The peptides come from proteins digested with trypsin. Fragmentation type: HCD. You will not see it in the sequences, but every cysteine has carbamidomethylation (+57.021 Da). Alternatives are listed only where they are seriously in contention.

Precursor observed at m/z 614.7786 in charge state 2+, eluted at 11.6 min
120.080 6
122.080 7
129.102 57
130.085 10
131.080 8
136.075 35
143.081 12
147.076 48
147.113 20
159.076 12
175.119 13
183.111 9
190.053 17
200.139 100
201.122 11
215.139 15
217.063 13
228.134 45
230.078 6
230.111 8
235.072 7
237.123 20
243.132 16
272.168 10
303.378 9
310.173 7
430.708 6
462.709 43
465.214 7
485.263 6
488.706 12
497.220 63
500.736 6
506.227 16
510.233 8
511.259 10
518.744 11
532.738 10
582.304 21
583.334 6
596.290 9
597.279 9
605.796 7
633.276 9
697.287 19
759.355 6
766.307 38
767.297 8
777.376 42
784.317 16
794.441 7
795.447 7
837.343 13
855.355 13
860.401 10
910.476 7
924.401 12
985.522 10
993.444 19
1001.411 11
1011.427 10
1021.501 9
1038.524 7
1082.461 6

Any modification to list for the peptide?
Yes, the peptide bears oxidation on M7.

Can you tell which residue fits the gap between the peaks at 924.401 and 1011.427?
Subtraction gives 87.026, which matches the residue mass of serine (S) (87.032).

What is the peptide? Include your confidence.
NIKEEYM[Oxidation]SAAG
How sure: 98%

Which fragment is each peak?
147.076 = y2 | 1001.411 = y9 | 228.134 = b2 | 485.263 = b4 | 777.376 = b6 | 924.401 = b7 | 462.709 = b7^2+ | 1011.427 = b8 | 506.227 = b8^2+ | 1082.461 = b9 | 596.290 = b5-H2O | 597.279 = b5-NH3 | 759.355 = b6-H2O | 993.444 = b8-H2O | 497.220 = b8-H2O^2+ | 532.738 = b9-H2O^2+ | 200.139 = a2 | 131.080 = int(SA-CO) | 143.081 = int(AA) | 159.076 = int(SA) | 217.063 = int(M[Oxidation]S-H2O) | 230.111 = int(SAA) | 235.072 = int(M[Oxidation]S) | 136.075 = imm(Y)

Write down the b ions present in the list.
b2, b4, b6, b7, b8 and b9.

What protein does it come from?
EF-hand domain-containing protein (AWC38_SpisGene4014, A0A2B4SRV3), residues 417 to 427; it is shared, with other genes numbering 1.